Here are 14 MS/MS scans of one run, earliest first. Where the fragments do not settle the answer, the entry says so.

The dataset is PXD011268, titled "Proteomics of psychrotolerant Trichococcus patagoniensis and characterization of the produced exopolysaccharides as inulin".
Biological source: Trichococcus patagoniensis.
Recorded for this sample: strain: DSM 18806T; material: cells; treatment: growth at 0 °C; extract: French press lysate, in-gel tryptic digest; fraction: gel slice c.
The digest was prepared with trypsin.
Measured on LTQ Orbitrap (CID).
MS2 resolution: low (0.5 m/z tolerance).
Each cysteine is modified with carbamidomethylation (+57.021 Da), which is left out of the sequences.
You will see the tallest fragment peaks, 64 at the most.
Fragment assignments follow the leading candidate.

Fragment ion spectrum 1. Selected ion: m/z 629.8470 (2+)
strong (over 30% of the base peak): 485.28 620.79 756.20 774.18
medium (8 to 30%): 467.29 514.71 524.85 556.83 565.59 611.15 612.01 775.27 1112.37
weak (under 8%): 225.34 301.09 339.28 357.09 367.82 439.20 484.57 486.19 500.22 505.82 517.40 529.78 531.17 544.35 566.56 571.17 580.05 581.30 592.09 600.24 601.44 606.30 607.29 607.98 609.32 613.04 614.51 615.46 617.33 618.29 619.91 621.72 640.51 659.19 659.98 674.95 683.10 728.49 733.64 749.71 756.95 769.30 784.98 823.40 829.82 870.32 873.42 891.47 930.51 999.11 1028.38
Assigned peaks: y4 = 485.28; y5 +D = 600.24; y7 +YK = 891.47; y8 +H = 1028.38; y8²⁺ = 514.71; b4 = 531.17; b5 +K = 659.19; b6 +D = 774.18; b9 +PKL = 1112.37; b9²⁺ = 556.83; y4-H2O = 467.29; y7-H2O = 873.42; b6-H2O = 756.20; parent-H2O²⁺ = 620.79; y4 iso1 = 486.19; b6 iso1 = 775.27
Putative peptide: TEHYKDPKLK 0.99
Matched intensity: 65%
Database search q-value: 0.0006
Organism: Trichococcus patagoniensis

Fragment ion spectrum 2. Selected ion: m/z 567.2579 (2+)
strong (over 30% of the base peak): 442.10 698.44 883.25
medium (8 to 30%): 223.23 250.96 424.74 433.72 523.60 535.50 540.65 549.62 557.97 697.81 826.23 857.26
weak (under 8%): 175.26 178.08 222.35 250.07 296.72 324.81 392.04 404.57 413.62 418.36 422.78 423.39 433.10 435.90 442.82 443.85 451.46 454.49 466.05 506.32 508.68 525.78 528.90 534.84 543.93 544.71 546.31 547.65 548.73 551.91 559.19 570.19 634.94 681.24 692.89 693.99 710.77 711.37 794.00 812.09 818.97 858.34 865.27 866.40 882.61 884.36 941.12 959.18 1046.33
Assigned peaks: y4 = 570.19; y5 +Q = 698.44; y6 +Q = 826.23; y7 +G = 883.25; y7²⁺ = 442.10; y8²⁺ +Y = 523.60; b2 +SY = 250.96; b4 +GQ = 435.90; b8 = 959.18; y5-NH3 = 681.24; y7-H2O = 865.27; b6-NH3 = 693.99; parent-H2O²⁺ = 557.97; y7 iso1 = 884.36
Putative peptide: SYGQQM[Oxidation]TFR 0.99
Matched intensity: 53%
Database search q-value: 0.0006
Organism: Trichococcus patagoniensis

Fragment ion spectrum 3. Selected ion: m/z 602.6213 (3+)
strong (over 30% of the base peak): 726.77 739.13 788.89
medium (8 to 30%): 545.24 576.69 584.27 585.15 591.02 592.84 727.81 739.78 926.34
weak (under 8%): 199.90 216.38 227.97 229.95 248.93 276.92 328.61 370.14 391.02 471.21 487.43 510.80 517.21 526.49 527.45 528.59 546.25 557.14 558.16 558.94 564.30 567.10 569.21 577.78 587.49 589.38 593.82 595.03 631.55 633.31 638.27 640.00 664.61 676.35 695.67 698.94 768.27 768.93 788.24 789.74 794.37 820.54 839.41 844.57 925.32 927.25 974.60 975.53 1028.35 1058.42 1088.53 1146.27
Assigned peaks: y6 = 788.24; y12²⁺ = 739.13; y13²⁺ +V = 788.89; b2 +TQ = 229.95; b5 +VSE = 545.24; b5 iso1 = 546.25
Putative peptide: TQVSEDIMNNNQKER 0.99
Matched intensity: 28%
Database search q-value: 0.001
Organism: Trichococcus patagoniensis

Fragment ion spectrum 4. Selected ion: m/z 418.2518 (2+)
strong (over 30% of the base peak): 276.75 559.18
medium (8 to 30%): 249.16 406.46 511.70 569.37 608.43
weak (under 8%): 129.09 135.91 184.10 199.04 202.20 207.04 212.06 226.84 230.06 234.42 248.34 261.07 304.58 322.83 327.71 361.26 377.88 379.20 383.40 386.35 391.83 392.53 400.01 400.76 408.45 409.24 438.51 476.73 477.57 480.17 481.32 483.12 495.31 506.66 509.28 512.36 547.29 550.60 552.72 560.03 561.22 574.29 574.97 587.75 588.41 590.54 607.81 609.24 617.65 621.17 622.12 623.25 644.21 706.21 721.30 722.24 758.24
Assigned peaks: y5 = 559.18; b2 +YI = 276.75; b5 +PTI = 588.41; y2-H2O = 230.06; a2 = 249.16; parent-H2O²⁺ = 409.24; y5 iso1 = 560.03
Putative peptide: YIPTITK 0.60 or other 0.40

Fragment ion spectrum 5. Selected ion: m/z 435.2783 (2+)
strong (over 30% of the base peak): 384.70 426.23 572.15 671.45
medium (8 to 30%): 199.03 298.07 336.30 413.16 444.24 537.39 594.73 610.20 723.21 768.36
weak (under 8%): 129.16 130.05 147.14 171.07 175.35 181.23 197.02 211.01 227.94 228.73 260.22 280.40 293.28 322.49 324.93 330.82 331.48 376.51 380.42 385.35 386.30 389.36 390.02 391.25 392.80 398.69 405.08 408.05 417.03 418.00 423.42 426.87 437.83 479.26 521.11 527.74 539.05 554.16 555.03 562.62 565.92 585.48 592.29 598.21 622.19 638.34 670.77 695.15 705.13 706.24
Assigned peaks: y1 +K = 147.14; y2 +L = 260.22; y4 +IA = 444.24; y5 +Q = 572.15; y6 +V = 671.45; y6²⁺ = 336.30; y7 +P = 768.36; y7²⁺ = 384.70; b2 +TP = 199.03; b3 +V = 298.07; b6 +QIA = 610.20; b7 +L = 723.21; b4-H2O = 408.05; b6-H2O = 592.29; a2 = 171.07
Putative peptide: TPVQIALK 0.99
Matched intensity: 60%
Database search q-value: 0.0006
Organism: Trichococcus patagoniensis

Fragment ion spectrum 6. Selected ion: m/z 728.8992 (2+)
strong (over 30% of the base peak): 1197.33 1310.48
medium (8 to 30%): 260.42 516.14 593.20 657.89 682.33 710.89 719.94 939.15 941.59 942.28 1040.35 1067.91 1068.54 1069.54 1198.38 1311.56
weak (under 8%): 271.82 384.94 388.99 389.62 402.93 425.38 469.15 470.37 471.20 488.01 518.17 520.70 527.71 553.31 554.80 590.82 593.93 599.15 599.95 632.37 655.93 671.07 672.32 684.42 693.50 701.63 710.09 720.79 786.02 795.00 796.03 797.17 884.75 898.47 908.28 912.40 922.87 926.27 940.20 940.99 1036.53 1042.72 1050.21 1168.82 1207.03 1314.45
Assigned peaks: y3 +ELK = 388.99; y4 +E = 518.17; y8 = 941.59; y9²⁺ +L = 527.71; y10²⁺ +M = 593.20; y11²⁺ +E = 657.89; b4 = 402.93; b5 +L = 516.14; b9 = 939.15; b10 +E = 1068.54; b11 +E = 1197.33; b12 +L = 1310.48; y9-H2O = 1036.53; b4-H2O = 384.94; a5 = 488.01; parent-H2O²⁺ = 719.94; b9 iso1 = 940.20; b10 iso1 = 1069.54; b11 iso1 = 1198.38; b12 iso1 = 1311.56
Putative peptide: AAEMLGRPIEELK 0.99
Matched intensity: 62%
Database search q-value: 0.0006
Organism: Trichococcus patagoniensis

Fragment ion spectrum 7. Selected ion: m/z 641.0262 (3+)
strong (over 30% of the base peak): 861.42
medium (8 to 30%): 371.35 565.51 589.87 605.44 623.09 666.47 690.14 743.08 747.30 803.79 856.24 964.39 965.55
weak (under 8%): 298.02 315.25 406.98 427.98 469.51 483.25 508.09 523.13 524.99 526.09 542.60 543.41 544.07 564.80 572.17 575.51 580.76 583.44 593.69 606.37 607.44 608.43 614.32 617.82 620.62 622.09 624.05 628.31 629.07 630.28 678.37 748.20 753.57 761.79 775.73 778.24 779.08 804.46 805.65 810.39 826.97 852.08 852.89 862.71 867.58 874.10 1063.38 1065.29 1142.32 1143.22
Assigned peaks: y4 = 508.09; y6 +TG = 666.47; y9 +GQI = 964.39; y10 +T = 1065.29; y11²⁺ +I = 589.87; y13²⁺ +TV = 690.14; y14²⁺ +D = 747.30; y15²⁺ +I = 803.79; y16²⁺ +D = 861.42; b4 = 427.98; b7 +DTV = 743.08; b8 +I = 856.24; b11 +TGQ = 1142.32; b12²⁺ +I = 628.31; b15²⁺ +TGH = 775.73; b3-NH3 = 298.02
Putative peptide: AKDIDTVITGQITGHPVR 0.99
Matched intensity: 48%
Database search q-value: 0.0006
Organism: Trichococcus patagoniensis

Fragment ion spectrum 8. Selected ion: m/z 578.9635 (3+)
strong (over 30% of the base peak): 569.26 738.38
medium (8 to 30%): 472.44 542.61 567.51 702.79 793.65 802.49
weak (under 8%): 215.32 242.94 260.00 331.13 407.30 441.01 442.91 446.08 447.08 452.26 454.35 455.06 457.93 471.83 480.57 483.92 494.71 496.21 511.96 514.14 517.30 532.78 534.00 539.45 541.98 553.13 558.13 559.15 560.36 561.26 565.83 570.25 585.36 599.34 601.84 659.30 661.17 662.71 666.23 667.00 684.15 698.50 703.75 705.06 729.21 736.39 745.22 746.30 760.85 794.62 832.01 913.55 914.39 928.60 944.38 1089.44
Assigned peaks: y11²⁺ = 659.30; y12²⁺ +S = 702.79; y13²⁺ +A = 738.38; y14²⁺ +Q = 802.49; b3 +MQA = 331.13; b8²⁺ = 452.26; y14-H2O²⁺ = 793.65
Putative peptide: MQASDIEQVLTDKTR 0.99
Matched intensity: 41%
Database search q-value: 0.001
Organism: Trichococcus patagoniensis

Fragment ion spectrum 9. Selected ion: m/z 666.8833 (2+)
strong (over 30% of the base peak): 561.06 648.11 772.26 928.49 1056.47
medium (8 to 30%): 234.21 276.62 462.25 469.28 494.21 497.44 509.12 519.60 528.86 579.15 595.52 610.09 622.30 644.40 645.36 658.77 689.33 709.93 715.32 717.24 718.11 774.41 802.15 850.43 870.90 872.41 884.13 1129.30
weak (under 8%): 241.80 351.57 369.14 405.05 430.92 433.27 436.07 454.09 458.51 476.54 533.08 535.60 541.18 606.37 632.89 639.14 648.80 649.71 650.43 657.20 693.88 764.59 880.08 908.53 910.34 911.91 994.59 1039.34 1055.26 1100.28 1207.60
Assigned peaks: y6 = 644.40; y7 +A = 715.32; y8 +G = 772.26; y9²⁺ +V = 436.07; y10 +G = 928.49; y11 +Q = 1056.47; y11²⁺ = 528.86; b3 +YIQ = 405.05; b4 +G = 462.25; b5 +V = 561.06; b7 +GA = 689.33; b8 +I = 802.15; b11 +DVL = 1129.30; y10-H2O = 910.34; y11-NH3 = 1039.34; a5 = 533.08
Putative peptide: YIQGVGAIDVLGK 0.99
Matched intensity: 43%
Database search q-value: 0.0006
Organism: Trichococcus patagoniensis

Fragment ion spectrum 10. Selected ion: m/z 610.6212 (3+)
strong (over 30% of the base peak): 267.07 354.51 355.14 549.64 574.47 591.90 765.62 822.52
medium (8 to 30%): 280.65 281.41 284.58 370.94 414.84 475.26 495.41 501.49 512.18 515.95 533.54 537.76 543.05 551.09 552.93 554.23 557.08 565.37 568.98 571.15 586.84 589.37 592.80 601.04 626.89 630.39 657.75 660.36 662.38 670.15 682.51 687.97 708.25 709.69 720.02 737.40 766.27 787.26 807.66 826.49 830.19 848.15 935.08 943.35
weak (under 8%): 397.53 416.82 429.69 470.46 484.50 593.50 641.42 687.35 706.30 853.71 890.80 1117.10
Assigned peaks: y6²⁺ = 354.51; y11²⁺ = 657.75; y12²⁺ +T = 708.25; y13²⁺ +D = 765.62; b11²⁺ = 626.89; y7 or y14²⁺ = 822.52
Putative peptide: DAIDTMFVDDEGAKFR 0.90
Matched intensity: 20%
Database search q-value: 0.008
Organism: Trichococcus patagoniensis

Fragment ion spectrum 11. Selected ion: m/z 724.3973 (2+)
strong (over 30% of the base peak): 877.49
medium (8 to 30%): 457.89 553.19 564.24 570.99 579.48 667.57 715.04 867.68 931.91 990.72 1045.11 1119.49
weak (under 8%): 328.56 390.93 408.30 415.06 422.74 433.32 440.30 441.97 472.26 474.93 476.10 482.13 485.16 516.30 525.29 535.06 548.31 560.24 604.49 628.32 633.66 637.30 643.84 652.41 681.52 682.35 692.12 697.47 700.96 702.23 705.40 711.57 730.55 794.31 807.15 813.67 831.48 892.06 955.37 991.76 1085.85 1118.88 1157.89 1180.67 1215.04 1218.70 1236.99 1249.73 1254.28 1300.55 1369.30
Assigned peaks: y4 = 516.30; y7 +PYT = 877.49; y9 +EI = 1119.49; y9²⁺ = 560.24; b5 = 457.89; b6 +I = 570.99; b10 = 1045.11; b6-H2O = 553.19; parent-H2O²⁺ = 715.04
Putative peptide: ATGVEIPYTIIDR 0.99
Matched intensity: 47%
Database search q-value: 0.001
Organism: Trichococcus patagoniensis

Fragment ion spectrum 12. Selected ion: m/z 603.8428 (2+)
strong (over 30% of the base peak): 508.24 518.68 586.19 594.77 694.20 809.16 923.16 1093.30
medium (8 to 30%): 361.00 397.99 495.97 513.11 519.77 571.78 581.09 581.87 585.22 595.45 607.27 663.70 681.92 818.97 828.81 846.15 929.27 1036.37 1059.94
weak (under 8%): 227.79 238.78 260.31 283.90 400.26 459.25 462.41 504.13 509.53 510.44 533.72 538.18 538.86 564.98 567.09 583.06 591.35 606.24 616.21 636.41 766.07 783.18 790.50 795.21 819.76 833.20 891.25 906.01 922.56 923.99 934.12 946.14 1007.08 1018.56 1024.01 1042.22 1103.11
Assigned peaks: y3 +TIK = 361.00; y4 +F = 508.24; y5 +V = 607.27; y6 +S = 694.20; y7 +D = 809.16; y8 +N = 923.16; y9 +L = 1036.37; y9²⁺ = 518.68; y10 +G = 1093.30; b3 +IGL = 283.90; b4 +N = 397.99; b5 +D = 513.11; b8 +SVF = 846.15; b5-NH3 = 495.97; b6-H2O = 581.87; b9-H2O = 929.27; b10-H2O = 1042.22; parent-H2O²⁺ = 594.77; parent-NH3²⁺ = 595.45; y8 iso1 = 923.99
Putative peptide: IGLNDSVFTIK 0.99
Matched intensity: 65%
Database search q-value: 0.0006
Organism: Trichococcus patagoniensis

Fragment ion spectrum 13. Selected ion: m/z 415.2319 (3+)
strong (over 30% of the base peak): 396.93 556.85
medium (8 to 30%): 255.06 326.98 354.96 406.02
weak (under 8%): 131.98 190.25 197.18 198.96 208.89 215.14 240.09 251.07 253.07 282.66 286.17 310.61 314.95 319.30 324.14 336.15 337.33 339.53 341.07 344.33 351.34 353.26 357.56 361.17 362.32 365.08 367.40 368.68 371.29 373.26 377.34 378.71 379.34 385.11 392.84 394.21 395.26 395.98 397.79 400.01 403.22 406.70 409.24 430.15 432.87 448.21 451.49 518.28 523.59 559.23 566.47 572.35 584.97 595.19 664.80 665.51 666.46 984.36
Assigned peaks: y1 +I = 131.98; b3 +IKE = 371.29; b5 +FF = 665.51; b6²⁺ +K = 396.93; b9²⁺ +DGF = 556.85; y6-H2O²⁺ = 354.96; b3-H2O = 353.26; b5 iso1 = 666.46
Putative peptide: IKEFFKDGFI 0.98
Matched intensity: 48%
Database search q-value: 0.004
Organism: Trichococcus patagoniensis

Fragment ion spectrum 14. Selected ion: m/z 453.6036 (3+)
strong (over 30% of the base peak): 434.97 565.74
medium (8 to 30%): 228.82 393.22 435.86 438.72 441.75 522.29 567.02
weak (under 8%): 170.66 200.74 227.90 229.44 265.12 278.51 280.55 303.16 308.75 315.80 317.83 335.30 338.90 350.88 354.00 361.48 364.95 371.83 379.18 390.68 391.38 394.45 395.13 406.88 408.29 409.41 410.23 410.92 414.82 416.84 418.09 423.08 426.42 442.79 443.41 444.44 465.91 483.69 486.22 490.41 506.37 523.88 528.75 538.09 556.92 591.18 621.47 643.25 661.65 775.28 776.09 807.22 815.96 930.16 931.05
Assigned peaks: y9 = 930.16; y10²⁺ +I = 522.29; y11²⁺ +S = 565.74; b2 +DL = 228.82; b3 +S = 315.80; b8²⁺ = 393.22; b4-H2O = 410.92; y9 iso1 = 931.05
Putative peptide: DLSIGDLASLVKK 0.90
Matched intensity: 37%
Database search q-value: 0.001
Organism: Trichococcus patagoniensis